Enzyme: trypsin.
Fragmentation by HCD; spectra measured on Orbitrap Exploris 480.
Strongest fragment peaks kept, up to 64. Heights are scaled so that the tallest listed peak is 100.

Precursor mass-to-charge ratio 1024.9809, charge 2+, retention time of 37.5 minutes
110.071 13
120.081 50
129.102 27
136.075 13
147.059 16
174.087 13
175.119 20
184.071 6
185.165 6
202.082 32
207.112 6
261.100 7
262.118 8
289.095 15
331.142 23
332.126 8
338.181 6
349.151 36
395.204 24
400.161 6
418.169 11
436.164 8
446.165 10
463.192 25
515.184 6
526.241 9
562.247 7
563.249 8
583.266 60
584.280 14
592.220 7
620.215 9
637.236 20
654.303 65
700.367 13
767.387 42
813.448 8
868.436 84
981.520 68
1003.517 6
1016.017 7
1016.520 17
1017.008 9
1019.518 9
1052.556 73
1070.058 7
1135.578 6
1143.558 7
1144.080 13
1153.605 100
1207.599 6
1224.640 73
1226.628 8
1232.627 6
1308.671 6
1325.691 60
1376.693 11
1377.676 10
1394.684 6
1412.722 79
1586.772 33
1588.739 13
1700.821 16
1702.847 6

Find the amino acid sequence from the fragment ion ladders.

The precursor at m/z 1024.9809, charge 2+, has a neutral mass of 2047.947 Da.

Stepping through the y ions from the C-terminus, beginning from water plus a proton (19.018):
y1 175.119: +156.101 = R
y2 338.181: +163.062 = Y
y3 395.204: +57.023 = G
y4 526.241: +131.037 = M
y5 583.266: +57.025 = G
y6 654.303: +71.037 = A
y7 767.387: +113.084 = L/I
y8 868.436: +101.049 = T
y9 981.520: +113.084 = L/I
y10 1052.556: +71.036 = A
y11 1153.605: +101.049 = T
y12 1224.640: +71.035 = A
y13 1325.691: +101.051 = T
y14 1412.722: +87.031 = S
y? 1586.772: +174.050 = a mass that would fit A + C, or S + S
y? 1700.821: +114.049 = N
How far from the last y ion to MH+? 348.13 = a gap, left open

b ladder, starting at 1.007 for a proton, read from the N-terminus:
b2 202.082: +201.075 = a mass that would fit N + S
b3 349.151: +147.069 = F
b4 463.192: +114.041 = N
b? 637.236: +174.044 = a mass that would fit A + C

Combined: <201.075>FN<174.044>STATALTLAGMGYR. These steps give only the mass of each gap. Leu and Ile weigh the same, so both are written L.

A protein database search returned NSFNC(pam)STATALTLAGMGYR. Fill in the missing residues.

NS accounts for the 201.075 gap (calc. 201.075).
C(pam) accounts for the 174.044 gap (calc. 174.046).
Calculated mass 2047.946 Da; observed 2047.947 Da.

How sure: fairly high
Assigned peaks:
imm(F)	120.081
imm(Y)	136.075
a2	174.087
y1	175.119
b2-H2O	184.071
b2	202.082
internal NC(pam)-CO	261.100
internal FN	262.118
internal NC(pam)	289.095
b3-H2O	331.142
b3-NH3	332.126
y2	338.181
b3	349.151
y3	395.204
internal FNC(pam)	436.164
b4-NH3	446.165
b4	463.192
y4	526.241
y5	583.266
b5-NH3	620.215
b5	637.236
y6	654.303
y7	767.387
y8	868.436
y9	981.520
y10	1052.556
y11	1153.605
y12	1224.640
y13-NH3	1308.671
y13	1325.691
y14	1412.722
y15	1586.772
y16	1700.821